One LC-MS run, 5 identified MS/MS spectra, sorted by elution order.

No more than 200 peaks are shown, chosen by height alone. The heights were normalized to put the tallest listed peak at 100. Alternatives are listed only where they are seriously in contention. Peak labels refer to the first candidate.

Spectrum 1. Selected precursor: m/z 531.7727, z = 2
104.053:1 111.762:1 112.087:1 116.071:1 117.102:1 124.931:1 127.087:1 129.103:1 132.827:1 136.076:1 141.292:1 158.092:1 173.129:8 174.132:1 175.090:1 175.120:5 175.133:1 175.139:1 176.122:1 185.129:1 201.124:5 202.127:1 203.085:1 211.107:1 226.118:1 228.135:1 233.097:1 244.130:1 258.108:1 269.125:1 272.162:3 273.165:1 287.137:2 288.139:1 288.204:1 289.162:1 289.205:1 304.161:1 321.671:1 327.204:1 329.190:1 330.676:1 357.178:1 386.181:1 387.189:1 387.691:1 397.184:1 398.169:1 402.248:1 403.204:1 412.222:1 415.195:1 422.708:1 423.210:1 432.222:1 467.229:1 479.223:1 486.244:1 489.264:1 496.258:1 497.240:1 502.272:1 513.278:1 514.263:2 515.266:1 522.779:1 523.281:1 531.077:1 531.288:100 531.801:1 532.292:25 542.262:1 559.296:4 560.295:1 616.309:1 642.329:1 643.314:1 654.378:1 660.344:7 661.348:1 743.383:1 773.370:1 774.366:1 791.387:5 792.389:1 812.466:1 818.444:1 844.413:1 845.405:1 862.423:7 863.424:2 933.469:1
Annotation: y1+ +R = 175.120; y2+ +N = 289.162; y4+ +VN = 502.272; y5+ +G = 559.296; y6++ +T = 330.676; y7+ +M = 791.387; y8+ +A = 862.423; b2+ +SL = 201.124; b3+ +A = 272.162; b4+ +M = 403.204; b7+ +TGV = 660.344; y1-NH3+ = 158.092; y3-NH3+ = 386.181; y6-NH3+ = 643.314; y6-H2O++ = 321.671; y7-H2O+ = 773.370; y7-NH3+ = 774.366; y7-H2O++ = 387.189; y8-H2O+ = 844.413; y8-NH3+ = 845.405; y8-H2O++ = 422.708; b5-H2O+ = 486.244; b7-H2O+ = 642.329; a2+ = 173.129; int AM-CO = 175.090; int LA = 185.129; int AM = 203.085; int MT = 233.097; imm(M) = 104.053; imm(R-NH3) = 112.087; a2+ isotope = 174.132; y1+ isotope = 176.122; b2+ isotope = 202.127; b3+ isotope = 273.165; y7-H2O++ isotope = 387.691; y8-H2O++ isotope = 423.210; y5+ isotope = 560.295; b7+ isotope = 661.348; y7+ isotope = 792.389; y8+ isotope = 863.424
Sequences that fit:
1) SLAMTGVNNR - confident, 99%
Cleavages seen: 8 of 9
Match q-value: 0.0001

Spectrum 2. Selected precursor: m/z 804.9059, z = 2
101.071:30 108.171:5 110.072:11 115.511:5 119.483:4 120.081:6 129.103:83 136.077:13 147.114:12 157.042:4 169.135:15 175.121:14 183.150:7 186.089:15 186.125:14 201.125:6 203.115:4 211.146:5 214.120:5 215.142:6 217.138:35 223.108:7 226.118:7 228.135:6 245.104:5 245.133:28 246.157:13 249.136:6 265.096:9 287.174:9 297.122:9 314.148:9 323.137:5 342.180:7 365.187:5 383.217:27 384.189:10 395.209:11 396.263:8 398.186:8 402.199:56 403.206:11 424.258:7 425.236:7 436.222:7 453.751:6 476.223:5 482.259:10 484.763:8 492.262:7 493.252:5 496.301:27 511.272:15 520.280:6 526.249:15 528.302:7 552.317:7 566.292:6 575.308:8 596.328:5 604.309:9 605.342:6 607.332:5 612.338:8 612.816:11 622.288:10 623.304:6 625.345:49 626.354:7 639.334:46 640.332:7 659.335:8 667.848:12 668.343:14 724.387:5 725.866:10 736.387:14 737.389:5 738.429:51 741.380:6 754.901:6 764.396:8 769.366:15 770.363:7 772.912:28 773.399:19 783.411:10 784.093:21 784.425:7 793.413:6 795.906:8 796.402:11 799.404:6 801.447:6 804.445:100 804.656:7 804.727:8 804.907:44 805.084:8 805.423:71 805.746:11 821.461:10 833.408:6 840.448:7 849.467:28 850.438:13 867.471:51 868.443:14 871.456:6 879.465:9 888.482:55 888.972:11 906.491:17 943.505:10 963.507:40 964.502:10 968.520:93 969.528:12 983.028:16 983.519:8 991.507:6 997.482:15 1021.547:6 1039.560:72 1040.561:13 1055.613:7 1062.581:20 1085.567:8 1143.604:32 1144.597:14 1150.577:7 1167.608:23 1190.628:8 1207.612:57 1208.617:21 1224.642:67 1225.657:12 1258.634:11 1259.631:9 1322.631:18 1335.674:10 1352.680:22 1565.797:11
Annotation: y1+ +K = 147.114; y3+ +AM(ox) = 365.187; y4+ +Q = 493.252; y5+ +E = 622.288; y6+ +F = 769.366; y7+ +V = 868.443; y8+ +E = 997.482; y10+ +PL = 1207.612; y10++ = 604.309; y11+ +D = 1322.631; y12++ +K = 725.866; b3+ +TGK = 287.174; b4+ +D = 402.199; b6+ +PL = 612.338; b7+ +E = 741.380; b8+ +V = 840.448; y1-H2O+ = 129.103; y4-NH3+ = 476.223; y10-CH4SO+ = 1143.604; y11-CH4SO+ = 1258.634; b4-H2O+ = 384.189; p-H2O++ = 795.906; p-NH3++ = 796.402; p++ = 804.907; imm(Q) = 101.071; imm(F) = 120.081; b4+ isotope = 403.206; y6+ isotope = 770.363; y10-CH4SO+ isotope = 1144.597; y10+ isotope = 1208.617; y11-CH4SO+ isotope = 1259.631
Sequences that fit:
1) TGKDPLEVFEQAM(ox)K - probable, 90%
Cleavages seen: 10 of 13
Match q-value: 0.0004
Probable co-eluting peptide: IM(ox)LHQPLGGVQGQATEIEIHAR [z=3] - y1+ = 175.121; y2+ = 246.157; y3+ = 383.217; y4+ = 496.301; b4+ = 511.272; y5+ = 625.345; b5+ = 639.334; b6+ = 736.387; y6+ = 738.429; b7+ = 849.467; y7+ = 867.471; b8+ = 906.491; b9+ = 963.507; y8+ = 968.520; y9+ = 1039.560; b10+ = 1062.581; y11+ = 1224.642

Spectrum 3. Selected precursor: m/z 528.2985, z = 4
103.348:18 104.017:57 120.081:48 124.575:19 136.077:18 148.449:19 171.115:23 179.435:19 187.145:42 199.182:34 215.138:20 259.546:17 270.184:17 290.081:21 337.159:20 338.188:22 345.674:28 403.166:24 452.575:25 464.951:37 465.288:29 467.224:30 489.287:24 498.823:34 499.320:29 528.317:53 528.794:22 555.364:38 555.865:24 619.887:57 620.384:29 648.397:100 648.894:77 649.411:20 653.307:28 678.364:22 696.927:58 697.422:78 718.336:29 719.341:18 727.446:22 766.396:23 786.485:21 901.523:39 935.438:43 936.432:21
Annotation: y6+ = 727.446; y8++ +LR = 498.823; y9++ +I = 555.364; y10++ +E = 619.887; y11++ +G = 648.397; y12++ +P = 696.927; y12+++ = 464.951; b6+ = 718.336; imm(F) = 120.081; y12+++ isotope = 465.288; y8++ isotope = 499.320; y9++ isotope = 555.865; y10++ isotope = 620.384; y11++ isotope = 648.894; y12++ isotope = 697.422; b6+ isotope = 719.341
Sequences that fit:
1) ANTHFFPGEILRPLTQIR - probable, 90%
Cleavages seen: 6 of 17
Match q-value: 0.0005

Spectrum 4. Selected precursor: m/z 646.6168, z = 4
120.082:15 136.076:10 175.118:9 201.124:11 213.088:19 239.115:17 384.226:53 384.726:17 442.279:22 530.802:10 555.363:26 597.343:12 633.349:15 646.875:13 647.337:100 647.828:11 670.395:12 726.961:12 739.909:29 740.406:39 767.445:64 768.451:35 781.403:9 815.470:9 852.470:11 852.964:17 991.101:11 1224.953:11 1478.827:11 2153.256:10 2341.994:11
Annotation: y1+ +R = 175.118; y4+ +PAV = 442.279; y5+ +L = 555.363; y6+ +D = 670.395; y7+ +P = 767.445; y7++ = 384.226; b2+ +TH = 239.115; b10++ = 597.343; b13+ +VAD = 1478.827; b13++ = 739.909; b16++ +PAG = 852.470; int DP = 213.088; imm(Y) = 136.076; y7++ isotope = 384.726; b13++ isotope = 740.406; y7+ isotope = 768.451; b16++ isotope = 852.964
Sequences that fit:
1) THTLITLYHLVADPAGLPDLPAVR - probable, 90%
Cleavages seen: 9 of 23
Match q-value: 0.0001

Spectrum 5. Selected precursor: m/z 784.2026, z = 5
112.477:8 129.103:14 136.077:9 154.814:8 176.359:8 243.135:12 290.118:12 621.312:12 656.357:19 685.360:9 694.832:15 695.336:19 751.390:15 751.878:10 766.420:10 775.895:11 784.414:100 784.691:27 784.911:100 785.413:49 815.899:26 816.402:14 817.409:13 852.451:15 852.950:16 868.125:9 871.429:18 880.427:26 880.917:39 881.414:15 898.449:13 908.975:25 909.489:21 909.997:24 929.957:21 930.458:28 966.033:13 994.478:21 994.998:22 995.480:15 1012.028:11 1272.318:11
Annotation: y10++ = 621.312; y11++ +F = 694.832; y13++ +EI = 815.899; y14++ +E = 880.427; y15++ +V = 929.957; y16++ +E = 994.478; b6+ = 656.357; b13++ = 751.390; b15++ +MA = 852.451; b16++ +I = 908.975; y1-H2O+ = 129.103; y14-H2O++ = 871.429; imm(Y) = 136.077; y11++ isotope = 695.336; y13++ isotope = 816.402; b15++ isotope = 852.950; y15++ isotope = 930.458
Sequences that fit:
1) EGDKLLLTYQDKPMAILEVEEIFTYDKQEMAQK - probable, 90%
Cleavages seen: 10 of 32
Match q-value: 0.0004

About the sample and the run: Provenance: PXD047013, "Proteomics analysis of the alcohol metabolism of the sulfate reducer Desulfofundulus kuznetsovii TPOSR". Biological source: Desulfofundulus sp. TPOSR. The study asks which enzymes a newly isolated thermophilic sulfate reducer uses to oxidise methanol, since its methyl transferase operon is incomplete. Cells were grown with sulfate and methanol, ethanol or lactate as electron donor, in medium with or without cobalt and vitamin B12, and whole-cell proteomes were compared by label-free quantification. The digesting enzyme was trypsin. MS2 spectra: HCD, acquired on Orbitrap Exploris 480.